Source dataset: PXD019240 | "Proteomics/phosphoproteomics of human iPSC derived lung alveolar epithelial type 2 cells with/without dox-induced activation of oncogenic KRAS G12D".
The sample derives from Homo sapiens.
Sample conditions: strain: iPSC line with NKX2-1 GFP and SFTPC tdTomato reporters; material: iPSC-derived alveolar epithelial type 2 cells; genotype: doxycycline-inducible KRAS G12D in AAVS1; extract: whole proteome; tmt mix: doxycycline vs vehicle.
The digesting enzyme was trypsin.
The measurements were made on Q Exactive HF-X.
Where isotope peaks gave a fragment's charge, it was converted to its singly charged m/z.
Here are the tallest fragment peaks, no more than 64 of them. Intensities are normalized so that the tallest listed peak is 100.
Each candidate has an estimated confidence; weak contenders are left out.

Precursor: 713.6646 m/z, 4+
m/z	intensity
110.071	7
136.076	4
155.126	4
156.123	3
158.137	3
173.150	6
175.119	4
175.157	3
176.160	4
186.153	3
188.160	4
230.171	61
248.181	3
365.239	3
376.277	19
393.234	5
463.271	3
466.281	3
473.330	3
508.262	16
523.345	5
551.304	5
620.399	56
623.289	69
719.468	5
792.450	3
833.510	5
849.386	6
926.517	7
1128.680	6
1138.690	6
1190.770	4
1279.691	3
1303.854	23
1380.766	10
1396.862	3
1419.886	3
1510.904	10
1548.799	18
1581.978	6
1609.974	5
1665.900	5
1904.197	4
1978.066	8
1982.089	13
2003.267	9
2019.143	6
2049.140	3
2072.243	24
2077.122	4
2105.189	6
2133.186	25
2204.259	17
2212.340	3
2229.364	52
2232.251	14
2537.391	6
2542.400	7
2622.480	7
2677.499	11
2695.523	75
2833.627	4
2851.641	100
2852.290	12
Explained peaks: immonium Y 136.08; cleaved tag 230.17; a1 365.24; y1 376.28; b1 393.23; b2 508.26; y2 523.35; y3 620.40; b3 623.29; y4 719.47; y5 833.51; b5 849.39; internal PEVQK(tmt)D 926.52; y6 1190.77; y7 1303.85; b9 1548.80; y10 1904.20; y11 2003.27; b11 2019.14; a12 2105.19; b12 2133.19; a13 2204.26; y13-NH3 2212.34; y13 2229.36; b13 2232.25; precursor 2851.64
Match: (tmt)-YDDPEVQK(tmt)DIK(tmt)NVPFK(tmt)
Estimated confidence: 0.99
Precursor error: -0.3 ppm
Backbone bonds with an ion: 12 of 15
Neutral mass: 2850.629 Da
Order taken from the database: P4-E5, Q7-D9